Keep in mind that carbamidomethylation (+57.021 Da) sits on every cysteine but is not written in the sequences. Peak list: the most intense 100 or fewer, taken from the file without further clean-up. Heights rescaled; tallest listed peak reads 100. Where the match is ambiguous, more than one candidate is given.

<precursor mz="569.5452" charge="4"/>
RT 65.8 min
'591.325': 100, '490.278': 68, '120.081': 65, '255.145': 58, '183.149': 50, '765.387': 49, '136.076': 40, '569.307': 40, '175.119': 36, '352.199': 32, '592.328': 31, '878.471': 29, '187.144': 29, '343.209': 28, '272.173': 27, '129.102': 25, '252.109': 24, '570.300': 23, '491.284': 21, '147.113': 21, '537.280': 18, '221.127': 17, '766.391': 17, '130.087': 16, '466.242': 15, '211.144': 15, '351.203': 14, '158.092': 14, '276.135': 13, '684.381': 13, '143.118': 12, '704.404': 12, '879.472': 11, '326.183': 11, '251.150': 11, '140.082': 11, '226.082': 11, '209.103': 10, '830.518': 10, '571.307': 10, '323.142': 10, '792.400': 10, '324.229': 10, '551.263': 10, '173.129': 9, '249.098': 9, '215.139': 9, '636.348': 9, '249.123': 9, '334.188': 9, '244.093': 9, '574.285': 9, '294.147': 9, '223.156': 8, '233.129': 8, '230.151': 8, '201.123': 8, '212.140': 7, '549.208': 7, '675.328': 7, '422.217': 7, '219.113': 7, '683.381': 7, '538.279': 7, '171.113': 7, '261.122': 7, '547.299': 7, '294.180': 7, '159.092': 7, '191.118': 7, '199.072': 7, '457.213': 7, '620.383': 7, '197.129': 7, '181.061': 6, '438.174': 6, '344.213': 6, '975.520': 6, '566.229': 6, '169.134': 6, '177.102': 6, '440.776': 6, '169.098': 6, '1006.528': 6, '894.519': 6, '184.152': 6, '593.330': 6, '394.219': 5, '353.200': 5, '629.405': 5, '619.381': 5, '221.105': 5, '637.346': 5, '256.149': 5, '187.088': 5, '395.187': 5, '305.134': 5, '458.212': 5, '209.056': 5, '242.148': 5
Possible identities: {"TIHNAVEIQHADNQLTFAPR": "firm, 99%"}
Mods: none
Mass error: +0.5 ppm
Share of listed intensity explained: 60%
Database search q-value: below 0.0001
Protein match: Large ribosomal subunit protein uL6 (rplF, B4F1J9)
Organism: Proteus mirabilis
Measured neutral mass: 2274.152 Da
Peaks accounted for: 591.33 y5 | 490.28 y4 | 120.08 imm F | 255.15 y2-NH3 | 765.39 b7 | 175.12 y1 | 352.20 b3 | 592.33 y5 isotope | 878.47 b8 | 187.14 a2 | 343.21 y3 | 272.17 y2 | 252.11 int. HN | 491.28 y4 isotope | 537.28 b5 | 221.13 int. TF-CO | 766.39 b7 isotope | 466.24 b4 | 158.09 y1-NH3 | 143.12 int. AV-CO | 704.40 y6 | 879.47 b8 isotope | 326.18 y3-NH3 | 251.15 int. IH | 209.10 int. HA | 215.14 b2 | 636.35 b6 | 249.12 int. TF | 334.19 b3-H2O | 223.16 int. IH-CO | 422.22 int. HNAV | 219.11 int. FA | 538.28 b5 isotope | 171.11 int. AV | 191.12 int. FA-CO | 197.13 b2-H2O | 438.17 int. HADN | 344.21 y3 isotope | 169.10 int. AP | 1006.53 b9 | 593.33 y5 2nd isotope | 353.20 b3 isotope | 637.35 b6 isotope | 256.15 y2-NH3 isotope | 242.15 int. IQ

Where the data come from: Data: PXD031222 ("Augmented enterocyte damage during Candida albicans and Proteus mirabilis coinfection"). The study covers Candida albicans and Proteus mirabilis HI4320. Sample conditions: strain: HI4320; medium: KBM cell culture medium; treatment: none (unconditioned medium); time: 5 h. Proteolysis was carried out with trypsin. Which instrument? Q Exactive HF.